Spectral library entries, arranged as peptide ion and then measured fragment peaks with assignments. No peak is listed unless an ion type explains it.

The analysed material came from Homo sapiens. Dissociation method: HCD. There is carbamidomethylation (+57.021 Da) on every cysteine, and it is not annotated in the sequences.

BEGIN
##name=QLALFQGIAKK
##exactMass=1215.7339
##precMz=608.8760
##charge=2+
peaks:
120.082 ... 202 F immonium
129.103 ... 766 y1-H2O
130.087 ... 173 y1-NH3
147.113 ... 240 y1
185.129 ... 70 int(LA)
200.140 ... 349 int(AK)
214.156 ... 494 a2
224.140 ... 368 b2-H2O
225.124 ... 137 b2-NH3
242.151 ... 361 b2
257.198 ... 68 y2-H2O
275.209 ... 197 y2
276.135 ... 196 int(FQ)
295.177 ... 295 b3-H2O
296.159 ... 222 b3-NH3
299.173 ... 87 int(QGI)
313.188 ... 321 b3
333.157 ... 150 int(FQG)
346.247 ... 304 y3
408.262 ... 185 b4-H2O
409.246 ... 257 b4-NH3
446.243 ... 109 int(LFQG)
488.304 ... 75 y9++
516.353 ... 430 y5
555.336 ... 94 b5-H2O
556.321 ... 71 b5-NH3
599.872 ... 521 parent-H2O++
627.386 ... 375 y6-NH3
644.413 ... 207 y6
683.391 ... 132 b6-H2O
740.411 ... 246 b7-H2O
741.403 ... 226 b7-NH3
791.480 ... 999 y7
853.498 ... 239 b8-H2O
904.564 ... 455 y8
924.534 ... 200 b9-H2O
975.602 ... 911 y9
1088.692 ... 67 y10
END
How sure: high, 99%

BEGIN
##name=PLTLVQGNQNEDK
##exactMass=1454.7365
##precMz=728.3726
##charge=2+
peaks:
129.102 ... 212 y1-H2O
147.112 ... 81 y1
183.149 ... 999 a2
187.144 ... 170 int(LT-CO)
211.143 ... 624 b2
215.138 ... 256 int(LT)
228.135 ... 59 int(VQ)
262.140 ... 171 y2
294.181 ... 523 b3-H2O
312.190 ... 940 b3
397.281 ... 175 a4
407.268 ... 242 b4-H2O
425.276 ... 526 b4
496.348 ... 66 a5
505.226 ... 140 y4
506.334 ... 75 b5-H2O
524.344 ... 217 b5
616.259 ... 67 y5-NH3
719.366 ... 226 parent-H2O++
747.326 ... 135 y6
804.344 ... 899 y7
914.401 ... 149 y8-H2O
915.378 ... 767 y8-NH3
932.408 ... 686 y8
1014.456 ... 67 y9-NH3
1031.472 ... 908 y9
1144.561 ... 318 y10
1228.584 ... 67 y11-NH3
1245.603 ... 794 y11
1358.680 ... 65 y12
END
How sure: high, 99%